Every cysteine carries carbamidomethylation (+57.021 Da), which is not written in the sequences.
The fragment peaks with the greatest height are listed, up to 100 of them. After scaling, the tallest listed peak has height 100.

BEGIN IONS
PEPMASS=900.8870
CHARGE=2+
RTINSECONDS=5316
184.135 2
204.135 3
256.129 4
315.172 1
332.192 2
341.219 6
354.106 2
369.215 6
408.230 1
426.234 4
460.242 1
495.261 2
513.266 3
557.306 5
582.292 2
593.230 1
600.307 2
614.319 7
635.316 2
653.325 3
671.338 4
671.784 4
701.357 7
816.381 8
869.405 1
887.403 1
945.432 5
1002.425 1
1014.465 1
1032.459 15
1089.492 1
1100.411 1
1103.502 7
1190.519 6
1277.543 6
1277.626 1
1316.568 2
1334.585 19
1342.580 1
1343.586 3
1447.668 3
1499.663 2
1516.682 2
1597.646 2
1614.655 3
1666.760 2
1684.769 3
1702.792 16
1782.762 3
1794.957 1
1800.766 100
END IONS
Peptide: SVS(ph)LGSSASEDSGPQQGK (0.80) / S(ph)VSLGSSASEDSGPQQGK (0.20)
Precursor neutral mass: 1799.759 Da
Assigned peaks for the first candidate: 204.135 (y2), 332.192 (y3), 460.242 (y4), 557.306 (y5), 614.319 (y6), 701.357 (y7), 816.381 (y8), 945.432 (y9), 1032.459 (y10), 1103.502 (y11), 1190.519 (y12), 1277.543 (y13), 1334.585 (y14), 1447.668 (y15), 1614.655 (y16), 354.106 (b3), 1100.411 (b11), 1597.646 (b16), 315.172 (y3-NH3), 1014.465 (y10-H2O), 1316.568 (y14-H2O), 1516.682 (y16-H3PO4), 256.129 (b3-H3PO4), 369.215 (b4-H3PO4), 426.234 (b5-H3PO4), 513.266 (b6-H3PO4), 593.230 (b6-H2O), 600.307 (b7-H3PO4), 671.338 (b8-H3PO4), 887.403 (b10-H3PO4), 1002.425 (b11-H3PO4), 1499.663 (b16-H3PO4), 1800.766 (prec)

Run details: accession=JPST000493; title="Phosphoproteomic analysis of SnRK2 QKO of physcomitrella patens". Sample conditions: organism: Physcomitrella patens. Proteins were digested with trypsin. Run on TripleTOF 5600.